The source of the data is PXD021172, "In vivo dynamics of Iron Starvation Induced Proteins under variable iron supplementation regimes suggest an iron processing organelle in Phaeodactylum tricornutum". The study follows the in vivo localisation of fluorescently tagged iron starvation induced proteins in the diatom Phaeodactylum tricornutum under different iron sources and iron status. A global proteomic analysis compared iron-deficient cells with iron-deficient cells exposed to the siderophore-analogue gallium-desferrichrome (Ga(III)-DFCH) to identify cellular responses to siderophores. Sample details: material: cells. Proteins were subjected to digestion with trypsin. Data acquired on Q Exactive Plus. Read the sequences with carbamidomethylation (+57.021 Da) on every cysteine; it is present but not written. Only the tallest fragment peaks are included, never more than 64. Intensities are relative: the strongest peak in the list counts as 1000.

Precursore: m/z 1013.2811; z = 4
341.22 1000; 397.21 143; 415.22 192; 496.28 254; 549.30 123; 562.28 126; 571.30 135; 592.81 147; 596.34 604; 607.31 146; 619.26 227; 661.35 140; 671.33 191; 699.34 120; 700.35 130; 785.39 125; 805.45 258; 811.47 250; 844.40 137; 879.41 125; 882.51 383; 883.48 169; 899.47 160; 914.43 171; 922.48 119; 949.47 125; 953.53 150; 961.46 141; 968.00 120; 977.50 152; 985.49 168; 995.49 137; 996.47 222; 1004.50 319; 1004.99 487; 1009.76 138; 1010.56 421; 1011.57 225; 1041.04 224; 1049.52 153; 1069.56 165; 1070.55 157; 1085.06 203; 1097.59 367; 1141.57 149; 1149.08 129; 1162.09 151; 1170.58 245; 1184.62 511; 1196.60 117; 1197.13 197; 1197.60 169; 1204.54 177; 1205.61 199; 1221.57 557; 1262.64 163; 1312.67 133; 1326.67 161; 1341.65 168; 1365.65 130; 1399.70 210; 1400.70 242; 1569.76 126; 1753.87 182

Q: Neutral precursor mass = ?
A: From (m/z − 1.00728) × 4 we get 4049.095 Da.

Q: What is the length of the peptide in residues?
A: 39 amino acid residues.

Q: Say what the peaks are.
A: y3 +PPK 341.22; y6 +PSA 596.34; y8 +SK 811.47; y9 +A 882.51; y10 +A 953.53; y11 +G 1010.56; y12 +S 1097.59; y12++ 549.30; y13 +S 1184.62; y13++ 592.81; y14 +Q 1312.67; y15 +S 1399.70; y15++ 700.35; y20++ 985.49; y21++ +Q 1049.52; y22++ +A 1085.06; y23++ +K 1149.08; b4 415.22; b8 899.47; b10 +NQ 1141.57; b10++ 571.30; b12 +AE 1341.65; b12++ 671.33; b14 +ID 1569.76; b14++ 785.39; b16 +AL 1753.87; b19++ +KAQ 1041.04; b21++ +IE 1162.09; b22++ +S 1205.61; b4-H2O 397.21; b5-H2O 496.28; b9-H2O 995.49; b9-NH3 996.47; b10-H2O++ 562.28; b18-H2O++ 968.00; b22-H2O++ 1196.60; b22-NH3++ 1197.13; y15 iso1 1400.70

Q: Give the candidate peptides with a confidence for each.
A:
1. AIETVEKQNQAEIDALKAQIESLQSQSSGAASKPSAPPK 99%

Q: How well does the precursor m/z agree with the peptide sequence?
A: A theoretical m/z of 1013.2802 puts the error at +0.9 ppm.

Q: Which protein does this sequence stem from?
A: Limiting CO2-inducible protein B/C beta carbonyic anhydrase domain-containing protein (pt43233, A0A173LZ50), residues 74 to 112 (other genes whose proteins hold it: 1).

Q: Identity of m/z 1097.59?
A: What appears at m/z 1097.59 is y12, namely the last 12 residues (SGAASKPSAPPK), charge 1+.

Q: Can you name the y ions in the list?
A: y3, y6, y8, y9, y10, y11, y12, y13, y14, y15, y20, y21, y22 and y23.